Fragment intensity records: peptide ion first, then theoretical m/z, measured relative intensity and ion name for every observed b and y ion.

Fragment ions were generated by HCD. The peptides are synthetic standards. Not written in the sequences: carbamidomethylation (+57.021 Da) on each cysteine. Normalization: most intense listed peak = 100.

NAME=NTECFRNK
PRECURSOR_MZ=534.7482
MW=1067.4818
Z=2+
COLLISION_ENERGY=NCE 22
              mass Relative intensity                ion
========================================================
          147.1128                 26                 y1
          216.0979                 83                 b2
          261.1557                 13                 y2
          345.1405                 11                 b3
          417.2568                 14                 y3
          427.2029                 54               y6++
          477.7267                100               y7++
          505.1711                 10                 b4
          564.3253                 27                 y4
          724.3559                 69                 y5
          808.3406                 14                 b6
          853.3985                 85                 y6
          922.3836                 14                 b7

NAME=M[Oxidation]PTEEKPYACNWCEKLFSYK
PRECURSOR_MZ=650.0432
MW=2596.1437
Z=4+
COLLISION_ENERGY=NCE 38
              mass Relative intensity                ion
========================================================
          147.1128                100                 y1
          199.1077                 17               y3++
          245.0954                 25                 b2
          310.1761                 46                 y2
          397.2082                 46                 y3
          512.2321                  8             y11+++
          537.7681                  9               y8++
          544.2766                 39                 y4
          622.6165                 11             y14+++
          630.8077                 16               y9++
          657.3607                 47                 y5
          767.8445                 13              y11++
          785.4556                 23                 y6
          803.3630                 20              y12++
          884.8947                  8              y13++
          914.4982                 26                 y7
          933.4211                 28              y14++
          997.4686                  9              y15++
         1074.5288                 34                 y8
         1260.6082                 13                 y9

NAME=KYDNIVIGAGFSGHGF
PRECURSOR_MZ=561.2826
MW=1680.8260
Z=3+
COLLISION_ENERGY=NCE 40
              mass Relative intensity                ion
========================================================
          166.0863                 53                 y1
          223.1077                  4                 y2
          326.1479                  6               y6++
          360.1666                 55                 y3
          367.1976                  5               b6++
          407.1925                 10                 b3
          417.1881                 23                 y4
          504.2201                 73                 y5
          521.2354                 32                 b4
          634.3195                100                 b5
          651.2885                 12                 y6
          708.3100                 36                 y7
          733.3879                 55                 b6
          779.3471                 10                 y8
          836.3686                 34                 y9
          903.4935                  8                 b8
          949.4526                 11                y10

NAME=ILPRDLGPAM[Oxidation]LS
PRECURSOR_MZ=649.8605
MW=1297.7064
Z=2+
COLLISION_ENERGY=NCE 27
              mass Relative intensity                ion
========================================================
          106.0499                  1                 y1
          219.1339                 31                 y2
          227.1754                 54                 b2
          366.1693                 16                 y3
          431.7609                  5               b8++
          437.2065                  1                 y4
          467.2794                 33               b9++
          480.3293                  3                 b4
          534.2592                 17                 y5
          536.7764                 94              y10++
          540.7972                 91              b10++
          591.2807                 15                 y6
          593.3184                  7              y11++
          595.3562                  6                 b5
          597.3392                  9              b11++
          704.3647                  1                 y7
          708.4403                 24                 b6
          765.4617                 34                 b7
          819.3917                  1                 y8
          862.5145                  2                 b8
          933.5516                 40                 b9
          975.4928                  2                 y9
         1072.5455                100                y10
         1080.5870                 53                b10
         1185.6296                  1                y11
         1193.6711                  1                b11

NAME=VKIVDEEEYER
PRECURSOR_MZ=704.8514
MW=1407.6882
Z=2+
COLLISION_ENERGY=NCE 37
              mass Relative intensity                ion
========================================================
          175.1190                 34                 y1
          228.1707                 40                 b2
          304.1616                  5                 y2
          341.2547                 32                 b3
          440.3231                  2                 b4
          467.2249                 21                 y3
          596.2675                 22                 y4
          655.3171                  4              y10++
          725.3101                 22                 y5
          854.3527                 62                 y6
          969.3796                 63                 y7
         1068.4480                100                 y8
         1181.5321                 95                 y9
         1309.6271                  3                y10

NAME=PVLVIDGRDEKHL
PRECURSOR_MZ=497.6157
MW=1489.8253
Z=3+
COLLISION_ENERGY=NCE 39
              mass Relative intensity                ion
========================================================
          132.1019                  5                 y1
          197.1284                100                 b2
          269.1608                 94                 y2
          310.2125                 31                 b3
          397.2558                  5                 y3
          409.2809                  5                 b4
          427.7276                 15               y7++
          485.2411                  8               y8++
          526.2984                  4                 y4
          541.7831                  7               y9++
          591.3173                 17              y10++
          641.3253                  2                 y5
          647.8593                  7              y11++
          854.4479                 21                 y7
          969.4749                 28                 y8
         1082.5588                 26                 y9
         1181.6273                 12                y10
         1222.6790                  1                b11
         1294.7114                  1                y11

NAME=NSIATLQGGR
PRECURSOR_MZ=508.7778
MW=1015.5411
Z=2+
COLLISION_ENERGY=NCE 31
              mass Relative intensity                ion
========================================================
          175.1190                  2                 y1
          202.0822                 29                 b2
          232.1404                  1                 y2
          265.6559                  1               y5++
          289.1619                 10                 y3
          315.1663                 26                 b3
          351.6983                  1               y7++
          386.2034                  3                 b4
          408.2403                  1               y8++
          417.2205                 16                 y4
          451.7563                  1               y9++
          487.2511                  1                 b5
          530.3045                 16                 y5
          600.3351                  1                 b6
          631.3522                 40                 y6
          702.3893                100                 y7
          815.4734                 22                 y8
          902.5054                  2                 y9